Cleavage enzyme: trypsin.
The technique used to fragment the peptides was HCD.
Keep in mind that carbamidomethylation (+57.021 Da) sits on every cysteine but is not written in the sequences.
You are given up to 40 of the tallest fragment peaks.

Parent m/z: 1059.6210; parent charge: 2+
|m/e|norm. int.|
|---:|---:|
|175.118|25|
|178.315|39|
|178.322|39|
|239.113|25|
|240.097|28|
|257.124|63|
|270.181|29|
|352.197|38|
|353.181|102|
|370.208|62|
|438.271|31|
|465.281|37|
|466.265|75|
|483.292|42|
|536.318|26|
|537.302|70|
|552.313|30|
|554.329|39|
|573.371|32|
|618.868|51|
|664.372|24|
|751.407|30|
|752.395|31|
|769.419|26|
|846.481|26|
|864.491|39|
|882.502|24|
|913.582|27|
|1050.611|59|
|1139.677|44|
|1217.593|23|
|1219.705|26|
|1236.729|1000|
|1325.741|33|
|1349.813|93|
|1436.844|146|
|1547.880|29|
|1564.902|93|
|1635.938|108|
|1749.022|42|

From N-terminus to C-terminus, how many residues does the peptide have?
Its length is 19 residues.

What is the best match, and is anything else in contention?
#1 QQLLAQSLPPEQLVSIVVR (99%)

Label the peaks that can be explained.
y(1) at 175.12, y(5) at 573.37, y(8) at 913.58, y(10) at 1139.68, y(11) at 1236.73, y(11)^2+ at 618.87, y(12) at 1349.81, y(13) at 1436.84, y(14) at 1564.90, y(15) at 1635.94, y(16) at 1749.02, b(2) at 257.12, b(3) at 370.21, b(4) at 483.29, b(5) at 554.33, b(7) at 769.42, b(8) at 882.50, y(11)-NH3 at 1219.71, y(14)-NH3 at 1547.88, b(2)-H2O at 239.11, b(2)-NH3 at 240.10, b(3)-H2O at 352.20, b(3)-NH3 at 353.18, b(4)-H2O at 465.28, b(4)-NH3 at 466.27, b(5)-H2O at 536.32, b(5)-NH3 at 537.30, b(6)-H2O at 664.37, b(7)-H2O at 751.41, b(7)-NH3 at 752.40, b(8)-H2O at 864.49, precursor-H2O^2+ at 1050.61

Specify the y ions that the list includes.
y1, y5, y8, y10, y11, y12, y13, y14, y15 and y16.

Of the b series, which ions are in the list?
b2, b3, b4, b5, b7 and b8.